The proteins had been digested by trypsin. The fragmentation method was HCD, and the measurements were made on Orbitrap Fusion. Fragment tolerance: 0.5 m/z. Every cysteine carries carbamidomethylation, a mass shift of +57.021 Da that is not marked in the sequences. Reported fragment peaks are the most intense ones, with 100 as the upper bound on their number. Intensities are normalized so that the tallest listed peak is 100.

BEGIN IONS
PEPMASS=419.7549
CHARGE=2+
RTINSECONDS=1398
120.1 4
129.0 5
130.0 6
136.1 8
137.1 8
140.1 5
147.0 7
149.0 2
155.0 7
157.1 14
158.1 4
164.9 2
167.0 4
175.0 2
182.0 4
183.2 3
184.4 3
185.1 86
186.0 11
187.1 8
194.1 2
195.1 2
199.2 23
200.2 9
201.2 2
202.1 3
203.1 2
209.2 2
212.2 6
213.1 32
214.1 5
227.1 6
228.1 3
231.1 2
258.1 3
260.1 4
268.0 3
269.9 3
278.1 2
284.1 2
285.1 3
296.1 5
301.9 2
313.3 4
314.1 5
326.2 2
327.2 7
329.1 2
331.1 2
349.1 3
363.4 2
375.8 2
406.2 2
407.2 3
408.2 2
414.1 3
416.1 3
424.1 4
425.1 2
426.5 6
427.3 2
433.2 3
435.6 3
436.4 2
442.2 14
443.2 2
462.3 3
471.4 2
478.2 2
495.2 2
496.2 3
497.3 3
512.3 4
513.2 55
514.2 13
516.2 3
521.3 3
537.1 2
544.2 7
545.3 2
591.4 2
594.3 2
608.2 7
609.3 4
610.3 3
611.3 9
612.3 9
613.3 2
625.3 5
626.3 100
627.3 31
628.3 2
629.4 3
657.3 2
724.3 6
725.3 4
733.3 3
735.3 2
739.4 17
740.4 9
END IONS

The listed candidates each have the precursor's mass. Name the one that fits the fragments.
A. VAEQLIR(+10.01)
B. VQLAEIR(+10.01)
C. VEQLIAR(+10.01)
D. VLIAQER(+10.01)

Chosen: D (VLIAQER(+10.01)). Matching the b and y ions to the spectrum gives 3 for A, 5 for B, 3 for C and 9 for D.

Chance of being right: 0.99
Labelled peaks: 185.1 is y1 or a2; 195.1 is b2-H2O; 213.1 is b2; 314.1 is y2; 326.2 is b3; 424.1 is y3-H2O; 442.2 is y3; 443.2 is y3 iso1; 495.2 is y4-H2O; 496.2 is y4-NH3; 513.2 is y4; 514.2 is y4 iso1; 626.3 is y5; 627.3 is y5 iso1; 739.4 is y6; 740.4 is y6 iso1